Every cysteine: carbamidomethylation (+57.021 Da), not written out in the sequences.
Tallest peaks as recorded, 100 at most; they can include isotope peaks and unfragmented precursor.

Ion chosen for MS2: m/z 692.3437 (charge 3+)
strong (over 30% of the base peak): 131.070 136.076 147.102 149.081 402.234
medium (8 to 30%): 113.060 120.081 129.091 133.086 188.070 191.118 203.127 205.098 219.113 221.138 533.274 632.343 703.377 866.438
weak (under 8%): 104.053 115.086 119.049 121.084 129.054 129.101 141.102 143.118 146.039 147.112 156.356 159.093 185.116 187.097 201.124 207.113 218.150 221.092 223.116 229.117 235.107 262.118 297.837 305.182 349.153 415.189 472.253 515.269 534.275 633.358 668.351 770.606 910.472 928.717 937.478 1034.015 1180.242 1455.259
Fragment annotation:
y(1) 147.112
y(2) 218.150
y(3) 305.182
y(4) 402.234
y(5) 533.274
y(6) 632.343
y(7) 703.377
y(8) 866.438
y(9) 937.478
b(2) 219.113
y(1)-H2O 129.101
y(2)-NH3 201.124
y(5)-H2O 515.269
a(2) 191.118
int. YA-CO 207.113
int. GY 221.092
int. DL 229.117
int. YA 235.107
imm. M 104.053
imm. F 120.081
imm. Y 136.076
imm. F isotope 121.084
y(5) isotope 534.275
Proposed peptides: {"AFVDLVDASGYAYAVMPSAK": "99%"}
Modified residues: none
Calculated monoisotopic mass: 2074.0081 Da
Error: +0.5 ppm
Intensity explained: 44%
Bonds covered: 10 of 19
Precursor neutral mass: 2074.009 Da
Residues the ladder does not order: A1-F2, V3-Y11

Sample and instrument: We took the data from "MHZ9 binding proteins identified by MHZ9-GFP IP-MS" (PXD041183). Source organism: Oryza sativa. Seedlings treated with ethylene, proteins extracted in NP-40 IP buffer, GFP-Trap bead immunoprecipitation, elution in SDS loading buffer; LC-MS/MS on a Q Exactive. Enzyme: trypsin. Spectra were acquired on Q Exactive.